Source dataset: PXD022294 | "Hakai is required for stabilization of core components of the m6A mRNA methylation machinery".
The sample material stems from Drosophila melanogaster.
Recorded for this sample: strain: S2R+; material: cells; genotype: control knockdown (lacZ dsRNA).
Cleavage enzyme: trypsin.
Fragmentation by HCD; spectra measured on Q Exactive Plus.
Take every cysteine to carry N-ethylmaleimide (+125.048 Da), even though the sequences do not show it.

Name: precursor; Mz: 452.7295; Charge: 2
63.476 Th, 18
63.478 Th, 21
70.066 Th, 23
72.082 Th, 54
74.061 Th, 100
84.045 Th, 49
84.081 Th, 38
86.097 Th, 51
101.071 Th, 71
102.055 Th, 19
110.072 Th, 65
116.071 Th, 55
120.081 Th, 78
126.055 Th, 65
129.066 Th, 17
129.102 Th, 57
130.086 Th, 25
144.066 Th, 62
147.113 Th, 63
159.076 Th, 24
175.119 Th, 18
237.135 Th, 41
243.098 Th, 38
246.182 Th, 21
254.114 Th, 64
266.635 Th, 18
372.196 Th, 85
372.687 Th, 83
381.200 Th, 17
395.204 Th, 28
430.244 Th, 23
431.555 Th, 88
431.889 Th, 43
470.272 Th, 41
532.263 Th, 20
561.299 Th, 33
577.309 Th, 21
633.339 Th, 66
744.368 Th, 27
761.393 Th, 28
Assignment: (ac)-TQYSHVK, 99%
Modified residues: acetylation on the N-terminus; Calculated mass: 903.4450 Da; Share of listed intensity explained: 63%; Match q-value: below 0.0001; Species: Drosophila melanogaster; Neutral mass: 903.444 Da
Peak labels: T immonium at 74.061, y6-18^2 at 372.196, y6-17^2 at 372.687, Q immonium at 101.071, y5 at 633.339, H immonium at 110.072, b2-18 at 254.114, y1 at 147.113, b1 at 144.066, y1-18 at 129.102, a1 at 116.071, V immonium at 72.082, Q-17 immonium at 84.045, internal HV at 237.135, y4 at 470.272, K-17 immonium at 84.081, y6 at 761.393, y6-17 at 744.368, y1-17 at 130.086, y2 at 246.182, y6^2 at 381.200
Likely also present: RVSSFM(ox)THGYR (3+, m/z 452.89): y1 at 175.119, y3 at 395.204, b4 at 430.244, y4 at 532.263, b5 at 577.309